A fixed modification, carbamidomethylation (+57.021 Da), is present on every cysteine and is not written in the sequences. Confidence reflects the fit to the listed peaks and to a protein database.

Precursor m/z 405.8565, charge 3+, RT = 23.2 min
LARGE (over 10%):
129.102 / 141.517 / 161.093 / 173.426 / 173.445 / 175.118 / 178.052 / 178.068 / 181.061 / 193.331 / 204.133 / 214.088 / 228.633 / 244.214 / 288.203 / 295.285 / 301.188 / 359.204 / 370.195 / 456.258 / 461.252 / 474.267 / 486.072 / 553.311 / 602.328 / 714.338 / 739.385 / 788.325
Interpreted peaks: 175.118 [y1], 288.203 [y2], 474.267 [y4], 602.328 [y5], 739.385 [y6], 370.195 [y6 2+], 456.258 [y4-H2O], 228.633 [y4-H2O 2+], 161.093 [a2]
Assignment: TSCQHQGELR [very strong, 99%]
PTMs: only the fixed ones
Formula: C47H78N18O18S
Monoisotopic mass: 1214.5462 Da
Precursor mass error: +1.2 ppm
Explained intensity: 37%
Protein: Coiled-coil domain-containing protein 30 (Ccdc30, Q8BVF4)
Position in protein: 176-185
Precursor neutral mass: 1214.548 Da
Order not fixed by the main ion series: T1-Q4, G7-E8

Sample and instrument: The biological material was derived from Mus musculus. Recorded for this sample: material: testis lysate; treatment: SLX/SLXL1 antibody immunoprecipitation. Proteins were subjected to digestion with trypsin. Fragmentation type: HCD.